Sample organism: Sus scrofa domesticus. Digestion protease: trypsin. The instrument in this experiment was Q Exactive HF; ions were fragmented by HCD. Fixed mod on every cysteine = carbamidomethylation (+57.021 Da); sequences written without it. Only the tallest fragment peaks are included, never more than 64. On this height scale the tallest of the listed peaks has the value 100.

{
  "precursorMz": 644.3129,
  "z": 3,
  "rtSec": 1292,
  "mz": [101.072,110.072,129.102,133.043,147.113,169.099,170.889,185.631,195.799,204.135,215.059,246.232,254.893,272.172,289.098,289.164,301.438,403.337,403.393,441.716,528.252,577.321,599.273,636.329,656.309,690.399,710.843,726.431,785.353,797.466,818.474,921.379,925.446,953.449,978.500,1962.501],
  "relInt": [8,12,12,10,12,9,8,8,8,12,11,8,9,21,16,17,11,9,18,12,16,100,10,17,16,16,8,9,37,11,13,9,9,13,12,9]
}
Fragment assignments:
101.072,immonium Q
110.072,immonium H
133.043,immonium C(cam)
169.099,internal PA
272.172,y2
289.098,internal CQ
289.164,y5++
441.716,b7++
528.252,b4
577.321,y5
656.309,b5
690.399,y6
785.353,b6
818.474,y7
925.446,a8
953.449,b8
978.500,y8
Hits:
1) NRQEQEPACQLPAHPR (prob. 99%)
Molecular formula: C79H127N29O26S
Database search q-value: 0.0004